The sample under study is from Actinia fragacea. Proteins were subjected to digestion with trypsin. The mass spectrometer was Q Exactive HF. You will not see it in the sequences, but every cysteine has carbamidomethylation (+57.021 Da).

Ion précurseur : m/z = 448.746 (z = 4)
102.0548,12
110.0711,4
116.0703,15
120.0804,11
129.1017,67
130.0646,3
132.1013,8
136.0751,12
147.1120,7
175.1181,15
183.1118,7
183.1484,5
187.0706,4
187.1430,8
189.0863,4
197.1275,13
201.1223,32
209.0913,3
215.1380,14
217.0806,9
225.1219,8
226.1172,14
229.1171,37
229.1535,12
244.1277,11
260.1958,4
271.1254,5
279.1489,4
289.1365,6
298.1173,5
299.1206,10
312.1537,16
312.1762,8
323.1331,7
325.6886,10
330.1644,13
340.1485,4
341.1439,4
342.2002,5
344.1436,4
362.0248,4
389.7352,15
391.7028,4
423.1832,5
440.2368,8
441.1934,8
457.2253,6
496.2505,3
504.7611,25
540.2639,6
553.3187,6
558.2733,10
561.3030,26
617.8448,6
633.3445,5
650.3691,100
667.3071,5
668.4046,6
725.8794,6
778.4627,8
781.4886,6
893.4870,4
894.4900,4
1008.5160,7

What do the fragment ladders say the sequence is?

A precursor at m/z 448.746 with charge 4+ means a neutral mass of 1790.955 Da.

In the y series, reading runs from the C-terminus and begins at water plus a proton (19.018):
y1 175.1181: +156.1003 = R
y2 312.1762: +137.0581 = H
y3 440.2368: +128.0606 = Q
y4 553.3187: +113.0819 = L/I
y5 650.3691: +97.0504 = P
y6 778.4627: +128.0936 = K
y7 893.4870: +115.0243 = D
y8 1008.5160: +115.0290 = D
Final y -> MH+: 783.45 = a gap of unknown composition

b ladder, starting at 1.007 for a proton, read from the N-terminus:
b2 229.1171: +228.1098 = a gap that could be D + L/I, or E + V, or M + P
b3 342.2002: +113.0831 = L/I
b4 457.2253: +115.0251 = D
b5 558.2733: +101.0480 = T

Joining the ladders at b 558.2733 and y 1008.5160: 226.18 = a gap consistent with L/I + L/I

Partial sequence: <gap 228.1098>LDT<gap 226.18>DDKPLQHR. Any L could be I.

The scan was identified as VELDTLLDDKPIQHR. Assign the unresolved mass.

228.1098 Da is VE, whose residues add up to 228.111.
226.18 Da is LL, whose residues add up to 226.168.
The whole peptide comes to 1790.953 Da, against 1790.955 measured.

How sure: secure, 99%
Fragment assignments:
y1	175.1181
y2	312.1762
y3	440.2368
y4	553.3187
y5	650.3691
y5^2	325.6886
y6	778.4627
y6^2	389.7352
y7	893.4870
y8	1008.5160
y8^2	504.7611
y9^2	561.3030
y10^2	617.8448
y12^2	725.8794
b2	229.1171
b3	342.2002
b4	457.2253
b5	558.2733
y5-NH3	633.3445
y8-NH3^2	496.2505
b5-H2O	540.2639
a2	201.1223
internal TL-CO	187.1430
internal DT-CO	189.0863
internal TL-H2O	197.1275
internal TL	215.1380
internal DT	217.0806
internal DK	244.1277
internal LDT-H2O	312.1537
internal LDT	330.1644
internal LDD	344.1436
imm E	102.0548
imm H	110.0711
y7 M+1	894.4900